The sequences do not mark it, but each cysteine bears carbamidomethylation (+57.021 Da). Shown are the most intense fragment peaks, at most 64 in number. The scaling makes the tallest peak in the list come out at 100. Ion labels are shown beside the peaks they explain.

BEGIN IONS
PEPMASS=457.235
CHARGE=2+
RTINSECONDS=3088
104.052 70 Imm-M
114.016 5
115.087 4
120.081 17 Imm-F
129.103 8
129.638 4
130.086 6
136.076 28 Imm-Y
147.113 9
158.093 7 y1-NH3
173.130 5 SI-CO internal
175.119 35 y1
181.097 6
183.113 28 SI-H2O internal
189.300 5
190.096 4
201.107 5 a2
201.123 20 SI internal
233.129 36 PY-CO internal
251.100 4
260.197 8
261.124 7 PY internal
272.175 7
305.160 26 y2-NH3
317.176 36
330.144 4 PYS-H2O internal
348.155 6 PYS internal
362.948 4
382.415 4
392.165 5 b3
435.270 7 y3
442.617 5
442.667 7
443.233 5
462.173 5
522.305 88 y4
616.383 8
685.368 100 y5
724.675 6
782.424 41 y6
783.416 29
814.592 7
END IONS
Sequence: MPYSIFR (prob. 99%)
Mods: none | Molecular formula: C43H64N10O10S | Monoisotopic mass: 912.4528 Da | Cleavages seen: 5 of 6 | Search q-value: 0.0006 | Protein: Signal peptide peptidase SppA, 67K type (HMPREF9195_01271, A0AA87TF01) | Residues: 462-468 | Measured neutral mass: 912.455 Da

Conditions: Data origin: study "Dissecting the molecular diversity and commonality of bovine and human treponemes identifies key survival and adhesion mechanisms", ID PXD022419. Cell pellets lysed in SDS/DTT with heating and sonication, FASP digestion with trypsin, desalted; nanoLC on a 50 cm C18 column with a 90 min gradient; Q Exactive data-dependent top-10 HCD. Recorded for this sample: material: cell pellet. The enzyme used for digestion was trypsin. The instrument in this experiment was Q Exactive.